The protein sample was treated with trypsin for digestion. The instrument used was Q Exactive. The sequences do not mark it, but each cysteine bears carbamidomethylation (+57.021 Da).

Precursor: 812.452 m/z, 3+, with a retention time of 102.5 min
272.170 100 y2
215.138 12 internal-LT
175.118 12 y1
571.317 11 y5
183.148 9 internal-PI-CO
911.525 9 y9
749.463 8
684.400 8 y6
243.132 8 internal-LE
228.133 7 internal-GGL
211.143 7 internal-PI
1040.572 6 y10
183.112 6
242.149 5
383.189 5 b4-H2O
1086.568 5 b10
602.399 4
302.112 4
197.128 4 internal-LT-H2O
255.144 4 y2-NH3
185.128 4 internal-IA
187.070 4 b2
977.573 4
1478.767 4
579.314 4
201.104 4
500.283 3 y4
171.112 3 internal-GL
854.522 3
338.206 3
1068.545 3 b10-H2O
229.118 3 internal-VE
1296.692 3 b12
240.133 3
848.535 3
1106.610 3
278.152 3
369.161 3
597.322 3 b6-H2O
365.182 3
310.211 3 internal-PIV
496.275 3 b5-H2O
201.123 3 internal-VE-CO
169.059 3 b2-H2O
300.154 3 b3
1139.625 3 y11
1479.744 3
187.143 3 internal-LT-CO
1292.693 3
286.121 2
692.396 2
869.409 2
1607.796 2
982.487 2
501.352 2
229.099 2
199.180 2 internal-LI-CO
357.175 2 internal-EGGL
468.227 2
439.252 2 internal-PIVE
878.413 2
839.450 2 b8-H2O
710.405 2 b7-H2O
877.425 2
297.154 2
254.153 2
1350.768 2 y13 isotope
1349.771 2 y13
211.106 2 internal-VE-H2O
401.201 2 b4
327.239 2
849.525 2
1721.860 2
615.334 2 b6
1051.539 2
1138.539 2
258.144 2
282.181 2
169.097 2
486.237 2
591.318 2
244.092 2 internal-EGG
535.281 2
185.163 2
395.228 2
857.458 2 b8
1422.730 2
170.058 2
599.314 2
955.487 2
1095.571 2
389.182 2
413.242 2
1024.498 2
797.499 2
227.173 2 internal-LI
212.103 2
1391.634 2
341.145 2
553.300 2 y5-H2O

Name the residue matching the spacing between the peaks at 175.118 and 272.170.
A gap of 97.052 fits proline (P), residue mass 97.053.

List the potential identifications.
EGLTLTLEQTPIVEGGLIALDPR - 0.90